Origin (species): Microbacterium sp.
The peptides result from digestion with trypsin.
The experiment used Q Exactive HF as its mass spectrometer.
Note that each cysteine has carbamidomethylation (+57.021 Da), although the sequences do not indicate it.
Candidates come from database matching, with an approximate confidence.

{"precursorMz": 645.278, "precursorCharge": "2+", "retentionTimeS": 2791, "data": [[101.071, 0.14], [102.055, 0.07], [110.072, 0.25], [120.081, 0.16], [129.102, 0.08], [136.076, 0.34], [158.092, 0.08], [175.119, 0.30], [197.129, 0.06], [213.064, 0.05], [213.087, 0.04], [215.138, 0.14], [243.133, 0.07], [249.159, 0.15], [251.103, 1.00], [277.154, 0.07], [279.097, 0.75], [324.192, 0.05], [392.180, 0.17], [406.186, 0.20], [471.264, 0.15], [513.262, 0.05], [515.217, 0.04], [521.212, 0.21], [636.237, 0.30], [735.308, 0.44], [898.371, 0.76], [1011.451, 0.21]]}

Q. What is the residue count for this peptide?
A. 10 residues long.

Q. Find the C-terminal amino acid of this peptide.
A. Arginine, i.e. R.

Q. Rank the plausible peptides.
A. DYIYVDDCAR
Certainty: 0.99
Also possible: n/a

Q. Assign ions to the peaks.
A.
* 175.119 = y1 +R
* 406.186 = y3 +CA
* 521.212 = y4 +D
* 636.237 = y5 +D
* 735.308 = y6 +V
* 898.371 = y7 +Y
* 1011.451 = y8 +I
* 279.097 = b2 +DY
* 392.180 = b3 +I
* 158.092 = y1-17
* 251.103 = a2
* 249.159 = internal YI-28
* 277.154 = internal YI
* 136.076 = imm. Y

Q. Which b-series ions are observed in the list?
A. b2 and b3.